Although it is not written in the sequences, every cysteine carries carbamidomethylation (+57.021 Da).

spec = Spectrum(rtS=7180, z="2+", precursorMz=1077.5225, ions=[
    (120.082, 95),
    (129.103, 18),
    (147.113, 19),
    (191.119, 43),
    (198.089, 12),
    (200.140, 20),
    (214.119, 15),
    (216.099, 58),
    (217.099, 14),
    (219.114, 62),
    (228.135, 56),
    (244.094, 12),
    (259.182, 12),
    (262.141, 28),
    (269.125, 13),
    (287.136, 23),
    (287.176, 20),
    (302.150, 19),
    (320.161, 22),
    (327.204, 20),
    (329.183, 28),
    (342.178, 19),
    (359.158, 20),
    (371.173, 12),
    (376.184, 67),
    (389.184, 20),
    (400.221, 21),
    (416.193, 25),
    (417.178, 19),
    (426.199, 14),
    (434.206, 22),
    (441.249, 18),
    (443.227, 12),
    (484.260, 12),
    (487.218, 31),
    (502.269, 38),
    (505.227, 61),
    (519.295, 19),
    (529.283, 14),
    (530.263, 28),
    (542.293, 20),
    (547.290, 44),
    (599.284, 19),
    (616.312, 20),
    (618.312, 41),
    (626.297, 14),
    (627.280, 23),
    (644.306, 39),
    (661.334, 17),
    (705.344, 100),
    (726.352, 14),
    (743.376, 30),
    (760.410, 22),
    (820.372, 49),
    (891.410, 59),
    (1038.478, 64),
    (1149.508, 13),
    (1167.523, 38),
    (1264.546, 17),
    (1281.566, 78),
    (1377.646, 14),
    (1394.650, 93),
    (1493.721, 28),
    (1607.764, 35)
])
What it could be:
  FATNLNVLNEFADSLENDK: 0.99
Molecular formula: C94H144N24O34
Calculated monoisotopic mass: 2153.0277 Da
Matched intensity: 85%
Bond coverage: 17 of 18
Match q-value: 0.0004
Measured neutral mass: 2153.030 Da
Ion assignments:
120.082 → imm. F
129.103 → y1-H2O
147.113 → y1
191.119 → a2
198.089 → int(TN-H2O)
200.140 → int(NL-CO)
214.119 → int(NV)
216.099 → int(TN)
219.114 → b2
228.135 → int(NL)
244.094 → int(NE)
262.141 → y2
269.125 → int(ATN-H2O)
287.136 → int(ATN)
302.150 → b3-H2O
320.161 → b3
327.204 → int(LNV)
329.183 → int(TNL)
342.178 → int(NLN)
359.158 → y3-NH3
376.184 → y3
400.221 → int(ATNL)
416.193 → b4-H2O
417.178 → b4-NH3
434.206 → b4
441.249 → int(NLNV)
443.227 → int(TNLN)
487.218 → y4-H2O
505.227 → y4
519.295 → a5
529.283 → b5-H2O
530.263 → b5-NH3
547.290 → b5
618.312 → y5
644.306 → b6-NH3
661.334 → b6
705.344 → y6
743.376 → b7-NH3
820.372 → y7
891.410 → y8
1038.478 → y9
1149.508 → y10-H2O
1167.523 → y10
1264.546 → y11-NH3
1281.566 → y11
1394.650 → y12
1493.721 → y13
1607.764 → y14

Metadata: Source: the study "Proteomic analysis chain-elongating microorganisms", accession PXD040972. Sample details: organism: Clostridium kluyveri-dominated enrichment culture; material: cell pellet; medium: mineral medium. The digesting enzyme was trypsin. Instrument and fragmentation method: Q Exactive, HCD.